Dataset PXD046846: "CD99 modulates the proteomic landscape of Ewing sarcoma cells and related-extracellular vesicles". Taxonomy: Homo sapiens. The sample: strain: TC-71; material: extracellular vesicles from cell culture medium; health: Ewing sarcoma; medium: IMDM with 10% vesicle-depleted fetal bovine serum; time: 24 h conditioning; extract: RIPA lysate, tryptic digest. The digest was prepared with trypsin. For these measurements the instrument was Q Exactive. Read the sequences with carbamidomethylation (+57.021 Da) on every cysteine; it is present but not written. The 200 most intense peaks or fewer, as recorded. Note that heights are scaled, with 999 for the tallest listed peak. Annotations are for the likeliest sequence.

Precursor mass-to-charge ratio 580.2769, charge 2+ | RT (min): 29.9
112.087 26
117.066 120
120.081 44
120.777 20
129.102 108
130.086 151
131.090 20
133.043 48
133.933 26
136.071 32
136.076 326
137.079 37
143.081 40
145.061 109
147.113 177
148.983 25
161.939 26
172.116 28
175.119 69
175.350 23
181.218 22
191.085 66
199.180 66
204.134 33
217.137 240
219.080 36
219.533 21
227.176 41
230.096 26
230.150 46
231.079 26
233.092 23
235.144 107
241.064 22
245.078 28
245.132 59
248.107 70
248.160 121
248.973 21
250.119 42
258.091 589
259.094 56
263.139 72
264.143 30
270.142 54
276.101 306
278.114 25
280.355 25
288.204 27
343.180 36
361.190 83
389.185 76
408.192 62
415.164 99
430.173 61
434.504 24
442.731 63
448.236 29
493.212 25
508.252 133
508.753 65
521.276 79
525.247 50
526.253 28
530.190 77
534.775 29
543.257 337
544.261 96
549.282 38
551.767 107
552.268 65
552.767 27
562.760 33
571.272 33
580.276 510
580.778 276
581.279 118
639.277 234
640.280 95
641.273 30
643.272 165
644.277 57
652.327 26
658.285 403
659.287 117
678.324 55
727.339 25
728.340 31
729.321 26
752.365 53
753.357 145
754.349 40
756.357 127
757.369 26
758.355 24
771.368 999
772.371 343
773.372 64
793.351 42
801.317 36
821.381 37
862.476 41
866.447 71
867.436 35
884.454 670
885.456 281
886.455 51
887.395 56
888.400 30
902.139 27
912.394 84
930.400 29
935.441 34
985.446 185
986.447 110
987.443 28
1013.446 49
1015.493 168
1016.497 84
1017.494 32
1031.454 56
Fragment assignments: y1 (147.113), y2 (248.160), y3 (408.192), y4 (521.276), y5 (658.285), y6 (771.368), y7 (884.454), y7++ (442.731), y8 (1015.493), y8++ (508.252), y9++ (551.767), b2 (145.061), b3 (276.101), b4 (389.185), b6 (639.277), b7 (752.365), b8 (912.394), b9 (1013.446), y1-H2O (129.102), y1-NH3 (130.086), y2-H2O (230.150), y6-H2O (753.357), y6-NH3 (754.349), y7-H2O (866.447), y9-NH3++ (543.257), b3-H2O (258.091), a2 (117.066), a3 (248.107), a4 (361.190), a9 (985.446), parent-H2O++ (571.272), parent++ (580.276), internal SM-CO (191.085), internal IL-CO (199.180), internal MI-CO (217.137), internal SM (219.080), internal IL (227.176), internal MI (245.132), imm(C(cam)) (133.043), y1-NH3 isotope (131.090), b3-H2O isotope (259.094), y8++ isotope (508.753), y9++ isotope (552.268), y9++ 2nd isotope (552.767), parent++ isotope (580.778), parent++ 2nd isotope (581.279), b6 isotope (640.280), y5 isotope (659.287), y6 isotope (772.371), y6 2nd isotope (773.372), y7 isotope (885.456), y7 2nd isotope (886.455), a9 isotope (986.447), a9 2nd isotope (987.443), y8 isotope (1016.497), y8 2nd isotope (1017.494)
Ranked matches:
  GSMILDICTK with a sodium ion in place of a proton (+21.982 Da) (unlocalised), fairly high, 90%
Protein match: Complement C3 (C3, Q2UVX4)
Protein's organism: Bos taurus